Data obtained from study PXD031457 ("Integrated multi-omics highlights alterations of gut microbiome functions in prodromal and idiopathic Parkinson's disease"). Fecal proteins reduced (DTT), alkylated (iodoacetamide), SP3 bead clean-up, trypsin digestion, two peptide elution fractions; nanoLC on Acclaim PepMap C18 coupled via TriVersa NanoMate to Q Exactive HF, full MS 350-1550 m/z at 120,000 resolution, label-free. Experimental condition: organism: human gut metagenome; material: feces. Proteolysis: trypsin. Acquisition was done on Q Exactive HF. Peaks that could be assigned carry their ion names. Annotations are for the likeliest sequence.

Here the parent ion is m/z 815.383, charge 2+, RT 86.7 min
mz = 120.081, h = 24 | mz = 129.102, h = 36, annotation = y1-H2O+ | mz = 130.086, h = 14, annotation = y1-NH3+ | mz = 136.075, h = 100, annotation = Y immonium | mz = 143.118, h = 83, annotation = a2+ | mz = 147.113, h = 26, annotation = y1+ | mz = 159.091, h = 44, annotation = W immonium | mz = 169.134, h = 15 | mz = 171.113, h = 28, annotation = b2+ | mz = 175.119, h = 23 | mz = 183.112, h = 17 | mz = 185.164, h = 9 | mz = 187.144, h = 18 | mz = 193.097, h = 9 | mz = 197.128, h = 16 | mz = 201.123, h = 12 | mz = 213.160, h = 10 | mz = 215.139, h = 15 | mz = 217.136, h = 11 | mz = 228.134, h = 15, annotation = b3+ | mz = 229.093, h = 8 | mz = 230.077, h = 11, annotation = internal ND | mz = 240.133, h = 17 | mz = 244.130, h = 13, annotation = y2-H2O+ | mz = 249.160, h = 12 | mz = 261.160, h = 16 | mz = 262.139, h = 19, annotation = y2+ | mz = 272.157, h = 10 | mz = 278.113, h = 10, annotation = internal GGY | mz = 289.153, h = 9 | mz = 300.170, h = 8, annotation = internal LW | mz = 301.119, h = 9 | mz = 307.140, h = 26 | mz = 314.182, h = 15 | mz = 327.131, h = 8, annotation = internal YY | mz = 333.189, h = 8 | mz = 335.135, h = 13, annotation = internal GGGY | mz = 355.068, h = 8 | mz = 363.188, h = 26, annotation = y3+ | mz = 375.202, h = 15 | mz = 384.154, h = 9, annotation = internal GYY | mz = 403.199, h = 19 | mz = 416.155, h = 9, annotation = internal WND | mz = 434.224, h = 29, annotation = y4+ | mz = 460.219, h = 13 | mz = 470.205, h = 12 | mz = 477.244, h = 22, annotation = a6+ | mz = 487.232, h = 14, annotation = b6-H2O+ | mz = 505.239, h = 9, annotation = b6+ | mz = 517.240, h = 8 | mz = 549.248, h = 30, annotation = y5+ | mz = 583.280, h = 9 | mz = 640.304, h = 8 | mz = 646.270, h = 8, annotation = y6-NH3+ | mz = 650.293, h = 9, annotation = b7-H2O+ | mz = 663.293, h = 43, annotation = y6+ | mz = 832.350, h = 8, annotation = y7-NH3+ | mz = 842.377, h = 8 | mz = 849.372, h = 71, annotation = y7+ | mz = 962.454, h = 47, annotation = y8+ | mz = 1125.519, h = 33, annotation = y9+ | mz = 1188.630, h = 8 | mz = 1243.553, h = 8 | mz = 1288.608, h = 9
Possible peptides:
* GLGGGYYLWNDATDK (confidence 99%)
Molecular formula: C74H104N18O24
Monoisotopic mass: 1628.7471 Da
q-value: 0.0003
Neutral mass: 1628.751 Da
Residues whose order the peaks leave open: G1-L2, G4-Y6